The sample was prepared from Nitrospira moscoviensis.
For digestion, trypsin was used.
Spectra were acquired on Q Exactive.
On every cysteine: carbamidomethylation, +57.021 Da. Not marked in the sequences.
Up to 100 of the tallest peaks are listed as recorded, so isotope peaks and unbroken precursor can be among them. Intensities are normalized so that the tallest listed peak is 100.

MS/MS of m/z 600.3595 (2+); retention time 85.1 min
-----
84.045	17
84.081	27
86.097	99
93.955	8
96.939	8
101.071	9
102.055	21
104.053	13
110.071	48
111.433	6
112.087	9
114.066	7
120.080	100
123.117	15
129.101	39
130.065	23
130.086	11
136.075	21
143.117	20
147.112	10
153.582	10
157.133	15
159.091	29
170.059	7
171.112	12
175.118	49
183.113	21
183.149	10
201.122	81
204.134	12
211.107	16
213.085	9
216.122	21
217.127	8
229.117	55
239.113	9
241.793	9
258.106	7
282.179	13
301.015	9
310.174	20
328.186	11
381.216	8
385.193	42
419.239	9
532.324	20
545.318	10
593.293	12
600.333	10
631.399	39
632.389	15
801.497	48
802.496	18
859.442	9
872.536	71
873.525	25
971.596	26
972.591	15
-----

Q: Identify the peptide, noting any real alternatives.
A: EVVAGIVLMLR - 99%

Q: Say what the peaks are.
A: 175.118 = y1 | 419.239 = y3 | 532.324 = y4 | 631.399 = y5 | 801.497 = y7 | 872.536 = y8 | 971.596 = y9 | 229.117 = b2 | 328.186 = b3 | 211.107 = b2-H2O | 310.174 = b3-H2O | 381.216 = b4-H2O | 102.055 = a1 | 201.122 = a2 | 143.117 = VA-CO internal | 171.112 = VA internal | 84.045 = imm. E-H2O | 86.097 = imm. L/I | 104.053 = imm. M | 112.087 = imm. R-NH3 | 802.496 = y7 iso1 | 972.591 = y9 iso1

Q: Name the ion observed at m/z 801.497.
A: For m/z 801.497, the assignment is y7: the last 7 residues (GIVLMLR), charge 1+.

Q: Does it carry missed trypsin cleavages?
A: None were missed.

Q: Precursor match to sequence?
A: From the calculated m/z, 600.3627, an error of -5.3 ppm follows.

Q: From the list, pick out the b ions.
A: b2 and b3.